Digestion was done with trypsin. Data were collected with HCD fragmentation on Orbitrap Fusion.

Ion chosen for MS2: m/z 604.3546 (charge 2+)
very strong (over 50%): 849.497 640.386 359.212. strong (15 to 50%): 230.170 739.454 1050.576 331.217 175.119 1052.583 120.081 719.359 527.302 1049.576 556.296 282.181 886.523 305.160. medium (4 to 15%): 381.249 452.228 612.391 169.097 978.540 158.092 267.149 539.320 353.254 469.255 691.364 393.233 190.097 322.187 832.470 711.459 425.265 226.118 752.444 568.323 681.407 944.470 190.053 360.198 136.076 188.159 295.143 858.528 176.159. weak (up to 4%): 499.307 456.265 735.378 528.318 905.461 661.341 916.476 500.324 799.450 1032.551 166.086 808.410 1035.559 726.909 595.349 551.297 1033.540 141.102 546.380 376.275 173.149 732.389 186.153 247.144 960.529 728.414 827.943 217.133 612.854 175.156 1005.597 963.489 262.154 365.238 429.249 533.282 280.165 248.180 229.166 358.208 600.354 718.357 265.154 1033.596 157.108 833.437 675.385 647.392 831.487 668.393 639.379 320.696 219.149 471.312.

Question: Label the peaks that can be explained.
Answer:
120.081 → immonium F
141.102 → int PA-CO
157.108 → y_1-H2O
158.092 → y_1-NH3
169.097 → int PA
175.119 → y_1
219.149 → int VF-CO
230.170 → intact tag
247.144 → int VF
267.149 → int FF-CO
282.181 → int PAL
295.143 → int FF
305.160 → y_2-NH3
322.187 → y_2
331.217 → a_1
359.212 → b_1
381.249 → int PALV
452.228 → y_3-NH3
456.265 → b_2
469.255 → y_3
499.307 → a_3
527.302 → b_3
528.318 → int PALVF
551.297 → y_4-NH3
568.323 → y_4
595.349 → precursor-H2O 2+
612.391 → a_4
640.386 → b_4
675.385 → int PALVFF
681.407 → y_5
711.459 → a_5
739.454 → b_5
752.444 → y_6
832.470 → y_7-NH3
849.497 → y_7
858.528 → a_6
886.523 → b_6
1005.597 → a_7
1033.596 → b_7

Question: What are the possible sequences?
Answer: (+229.16)-EPALVFFR
Confidence: very high